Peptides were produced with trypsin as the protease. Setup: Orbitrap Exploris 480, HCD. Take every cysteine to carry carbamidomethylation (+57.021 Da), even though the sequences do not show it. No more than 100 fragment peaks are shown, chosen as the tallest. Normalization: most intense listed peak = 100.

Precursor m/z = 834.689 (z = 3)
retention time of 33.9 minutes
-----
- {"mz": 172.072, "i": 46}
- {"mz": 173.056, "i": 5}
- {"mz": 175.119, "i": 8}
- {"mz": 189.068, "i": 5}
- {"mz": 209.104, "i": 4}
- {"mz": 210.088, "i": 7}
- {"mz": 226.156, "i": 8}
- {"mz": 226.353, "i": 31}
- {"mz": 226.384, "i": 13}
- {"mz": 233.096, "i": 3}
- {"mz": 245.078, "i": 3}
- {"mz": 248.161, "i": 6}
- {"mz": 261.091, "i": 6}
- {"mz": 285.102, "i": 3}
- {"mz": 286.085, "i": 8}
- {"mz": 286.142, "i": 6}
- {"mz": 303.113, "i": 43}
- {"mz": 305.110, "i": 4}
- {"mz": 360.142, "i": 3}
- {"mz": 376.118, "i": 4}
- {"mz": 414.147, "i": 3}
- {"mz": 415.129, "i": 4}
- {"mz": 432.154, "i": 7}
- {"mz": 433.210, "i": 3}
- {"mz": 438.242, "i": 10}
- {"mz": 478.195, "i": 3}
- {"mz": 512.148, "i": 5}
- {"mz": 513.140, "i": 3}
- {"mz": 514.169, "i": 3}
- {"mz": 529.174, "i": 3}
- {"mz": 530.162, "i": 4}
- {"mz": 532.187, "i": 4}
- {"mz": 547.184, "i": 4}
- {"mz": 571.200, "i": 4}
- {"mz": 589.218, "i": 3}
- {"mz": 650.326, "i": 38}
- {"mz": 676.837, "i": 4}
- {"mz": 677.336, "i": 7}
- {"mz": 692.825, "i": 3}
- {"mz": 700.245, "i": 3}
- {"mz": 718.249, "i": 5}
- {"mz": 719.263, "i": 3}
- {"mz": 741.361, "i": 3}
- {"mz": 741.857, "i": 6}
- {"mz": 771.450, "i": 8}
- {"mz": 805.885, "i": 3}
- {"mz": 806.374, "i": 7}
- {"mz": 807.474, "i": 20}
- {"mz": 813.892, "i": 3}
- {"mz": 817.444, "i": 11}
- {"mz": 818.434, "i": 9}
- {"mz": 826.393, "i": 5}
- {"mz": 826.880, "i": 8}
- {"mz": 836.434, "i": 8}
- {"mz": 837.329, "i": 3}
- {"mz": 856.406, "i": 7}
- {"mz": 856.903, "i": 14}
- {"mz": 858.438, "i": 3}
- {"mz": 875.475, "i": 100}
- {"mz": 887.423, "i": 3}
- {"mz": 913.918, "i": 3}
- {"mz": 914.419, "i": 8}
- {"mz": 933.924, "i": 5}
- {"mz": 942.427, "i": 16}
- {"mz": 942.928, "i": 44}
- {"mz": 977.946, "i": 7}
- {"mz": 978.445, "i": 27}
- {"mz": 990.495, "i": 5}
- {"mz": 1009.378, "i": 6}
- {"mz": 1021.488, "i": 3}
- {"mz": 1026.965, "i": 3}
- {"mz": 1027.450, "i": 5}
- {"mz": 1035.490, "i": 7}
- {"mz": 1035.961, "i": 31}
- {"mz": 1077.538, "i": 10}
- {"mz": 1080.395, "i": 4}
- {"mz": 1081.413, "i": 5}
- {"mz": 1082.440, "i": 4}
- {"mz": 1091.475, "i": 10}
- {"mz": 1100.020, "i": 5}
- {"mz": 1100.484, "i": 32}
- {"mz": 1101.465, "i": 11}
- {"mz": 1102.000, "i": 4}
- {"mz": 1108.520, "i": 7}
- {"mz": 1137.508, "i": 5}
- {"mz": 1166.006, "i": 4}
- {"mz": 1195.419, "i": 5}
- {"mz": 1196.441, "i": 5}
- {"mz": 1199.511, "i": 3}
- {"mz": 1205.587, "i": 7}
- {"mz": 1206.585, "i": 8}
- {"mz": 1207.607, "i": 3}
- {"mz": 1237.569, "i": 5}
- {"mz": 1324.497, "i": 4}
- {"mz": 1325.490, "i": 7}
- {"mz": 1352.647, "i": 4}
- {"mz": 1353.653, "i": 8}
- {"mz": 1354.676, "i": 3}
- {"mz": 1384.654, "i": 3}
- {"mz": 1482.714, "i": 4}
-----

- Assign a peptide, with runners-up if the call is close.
  - NGMEDAGDTEEFQ(deam)SDPKPSQYR, probability 0.98

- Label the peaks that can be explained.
    172.072 b2
  173.056 int(GD)
  175.119 y1
  226.156 int(PK)
  233.096 int(ME-CO)
  245.078 int(ED)
  261.091 int(ME)
  285.102 b3-H2O
  286.085 b3-NH3
  303.113 b3
  360.142 int(TEE)
  376.118 int(MED)
  414.147 b4-H2O
  415.129 b4-NH3
  432.154 b4
  438.242 y7^2+
  529.174 b5-H2O
  530.162 b5-NH3
  547.184 b5
  650.326 y5
  677.336 y11^2+
  741.857 y12^2+
  806.374 y13^2+
  856.903 y14^2+
  858.438 y7-NH3
  875.475 y7
  914.419 y15^2+
  933.924 y16-H2O^2+
  942.928 y16^2+
  978.445 y17^2+
  990.495 y8
  1026.965 y18-H2O^2+
  1027.450 y18-NH3^2+
  1035.961 y18^2+
  1077.538 y9
  1091.475 y19-H2O^2+
  1100.484 y19^2+
  1166.006 y20^2+
  1206.585 y10
  1353.653 y11
  1482.714 y12